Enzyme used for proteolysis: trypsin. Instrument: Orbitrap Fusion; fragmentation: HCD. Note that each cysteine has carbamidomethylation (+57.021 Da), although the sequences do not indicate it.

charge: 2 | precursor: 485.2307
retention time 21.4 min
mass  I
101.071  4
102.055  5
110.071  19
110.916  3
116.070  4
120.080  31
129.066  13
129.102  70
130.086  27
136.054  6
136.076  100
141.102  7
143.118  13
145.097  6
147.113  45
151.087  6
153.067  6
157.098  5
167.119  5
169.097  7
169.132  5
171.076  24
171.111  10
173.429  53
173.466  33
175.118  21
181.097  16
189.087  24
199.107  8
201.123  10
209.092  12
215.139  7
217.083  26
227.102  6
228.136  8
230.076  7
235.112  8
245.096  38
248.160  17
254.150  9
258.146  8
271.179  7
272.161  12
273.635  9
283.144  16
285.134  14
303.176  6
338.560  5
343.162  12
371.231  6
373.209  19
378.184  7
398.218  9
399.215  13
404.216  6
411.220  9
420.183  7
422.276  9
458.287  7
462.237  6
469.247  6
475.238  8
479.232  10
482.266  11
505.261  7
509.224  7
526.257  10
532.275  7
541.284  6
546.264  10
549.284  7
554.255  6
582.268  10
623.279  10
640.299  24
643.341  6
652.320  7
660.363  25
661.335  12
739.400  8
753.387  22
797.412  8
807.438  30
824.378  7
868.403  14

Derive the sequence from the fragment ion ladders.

The neutral mass is 968.447 Da for the 2+ precursor at m/z 485.2307.

For the y series, read from the C-terminus and start from water plus a proton (19.018):
y1 147.113: +128.095 = K
y2 248.160: +101.047 = T
y3 411.220: +163.060 = Y
y4 526.257: +115.037 = D
y5 640.299: +114.042 = N
y6 753.387: +113.088 = L/I
y7 868.403: +115.016 = D
The last y ion falls 101.05 short of MH+, which corresponds to T

Matched peptide: TDLNDYTK. Calculated mass: 968.445 Da. The mass differences alone cannot distinguish L from I.

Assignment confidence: good
Fragment annotation: y1 +K at 147.113, y2 +T at 248.160, y3 +Y at 411.220, y4 +D at 526.257, y5 +N at 640.299, y6 +L at 753.387, y7 +D at 868.403, b2 +TD at 217.083, y1-H2O at 129.102, y1-NH3 at 130.086, y4-NH3 at 509.224, y5-NH3 at 623.279, a2 at 189.087, int DLN at 343.162, imm Y at 136.076